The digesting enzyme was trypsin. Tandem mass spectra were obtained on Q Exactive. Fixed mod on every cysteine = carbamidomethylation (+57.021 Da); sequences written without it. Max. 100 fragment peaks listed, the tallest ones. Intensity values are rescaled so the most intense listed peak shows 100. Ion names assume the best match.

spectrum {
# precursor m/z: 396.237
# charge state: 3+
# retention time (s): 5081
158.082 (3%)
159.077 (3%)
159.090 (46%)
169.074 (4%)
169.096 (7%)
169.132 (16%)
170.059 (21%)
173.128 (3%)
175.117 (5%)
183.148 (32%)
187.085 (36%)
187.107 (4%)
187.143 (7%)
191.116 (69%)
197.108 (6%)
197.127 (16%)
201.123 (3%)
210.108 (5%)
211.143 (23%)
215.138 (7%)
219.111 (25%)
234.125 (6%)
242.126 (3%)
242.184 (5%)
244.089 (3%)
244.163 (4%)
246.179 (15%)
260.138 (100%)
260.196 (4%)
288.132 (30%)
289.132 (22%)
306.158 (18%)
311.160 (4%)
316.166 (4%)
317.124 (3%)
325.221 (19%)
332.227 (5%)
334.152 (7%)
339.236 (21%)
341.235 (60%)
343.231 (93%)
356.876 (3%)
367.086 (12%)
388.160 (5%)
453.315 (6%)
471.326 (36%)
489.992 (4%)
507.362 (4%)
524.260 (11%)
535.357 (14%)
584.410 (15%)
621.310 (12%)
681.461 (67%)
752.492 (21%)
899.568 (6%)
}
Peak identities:
m/z 246.179: y2
m/z 343.231: y3
m/z 471.326: y4
m/z 584.410: y5
m/z 681.461: y6
m/z 341.235: y6(2+)
m/z 752.492: y7
m/z 899.568: y8
m/z 288.132: b2
m/z 325.221: y3-H2O
m/z 453.315: y4-H2O
m/z 260.138: a2
m/z 169.096: internal AP
m/z 169.132: internal PV-CO
m/z 183.148: internal PI-CO
m/z 191.116: internal FA-CO
m/z 197.127: internal PV
m/z 211.143: internal PI
m/z 219.111: internal FA
m/z 242.184: internal IK
m/z 306.158: internal WF-CO
m/z 316.166: internal FAP
m/z 334.152: internal WF
m/z 339.236: internal PIK
m/z 535.357: internal PIKPV
m/z 159.090: W immonium
Putative peptide: TWFAPIKPVK
Estimated probability: 0.99
Modifications: none
Matched intensity: 78%
Precursor neutral mass: 1185.689 Da